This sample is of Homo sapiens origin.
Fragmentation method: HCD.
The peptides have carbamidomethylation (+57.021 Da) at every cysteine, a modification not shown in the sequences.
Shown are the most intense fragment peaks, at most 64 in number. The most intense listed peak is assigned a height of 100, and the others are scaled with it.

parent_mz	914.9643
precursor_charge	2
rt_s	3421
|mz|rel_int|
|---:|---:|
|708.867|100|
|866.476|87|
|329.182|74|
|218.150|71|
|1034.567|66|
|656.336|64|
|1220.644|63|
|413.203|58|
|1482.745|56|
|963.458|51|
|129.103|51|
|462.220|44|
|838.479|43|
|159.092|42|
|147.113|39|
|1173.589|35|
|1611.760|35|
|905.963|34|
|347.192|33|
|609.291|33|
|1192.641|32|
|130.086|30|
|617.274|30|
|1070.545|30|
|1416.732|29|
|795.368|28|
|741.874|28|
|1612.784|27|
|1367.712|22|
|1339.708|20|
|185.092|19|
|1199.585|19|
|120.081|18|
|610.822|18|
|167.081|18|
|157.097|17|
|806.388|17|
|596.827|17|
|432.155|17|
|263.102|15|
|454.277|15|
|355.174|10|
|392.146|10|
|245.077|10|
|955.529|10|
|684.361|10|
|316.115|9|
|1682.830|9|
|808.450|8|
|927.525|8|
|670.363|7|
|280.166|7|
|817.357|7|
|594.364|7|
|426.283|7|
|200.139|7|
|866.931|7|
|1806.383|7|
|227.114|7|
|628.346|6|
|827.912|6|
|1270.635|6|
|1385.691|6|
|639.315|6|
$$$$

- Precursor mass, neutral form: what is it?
  In daltons, 1827.914, from (m/z − 1.00728) × 2.

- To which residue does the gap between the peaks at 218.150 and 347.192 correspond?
  The interval measures 129.042 and matches glutamate (E), residue mass 129.043.

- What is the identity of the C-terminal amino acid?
  Lysine, K.

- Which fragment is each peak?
  y12^2 (708.867) | b8 (866.476) | y3-H2O (329.182) | y2 (218.150) | b10 (1034.567) | b6 (656.336) | b11 (1220.644) | b4 (413.203) | b13 (1482.745) | y8 (963.458) | y1-H2O (129.103) | y4 (462.220) | a8 (838.479) | immonium W (159.092) | y1 (147.113) | y10 (1173.589) | p-H2O^2 (905.963) | y3 (347.192) | y5 (609.291) | a11 (1192.641) | y1-NH3 (130.086) | PAWFD internal (617.274) | y12 (1416.732) | y6 (795.368) | b13^2 (741.874) | b12 (1367.712) | a12 (1339.708) | b2 (185.092) | immonium F (120.081) | b11^2 (610.822) | b2-H2O (167.081) | a2 (157.097) | b14^2 (806.388) | FD internal (263.102) | SRPL internal (454.277) | PAW internal (355.174) | FDE internal (392.146) | DE internal (245.077) | b12^2 (684.361) | DEA internal (316.115) | b15 (1682.830) | b3-H2O (280.166) | y2-H2O (200.139) | a6 (628.346) | b6-NH3 (639.315)

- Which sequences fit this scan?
  PSLDSRPLPAWFDEAK, probability 0.99

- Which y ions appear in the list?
  y1, y2, y3, y4, y5, y6, y8, y10 and y12.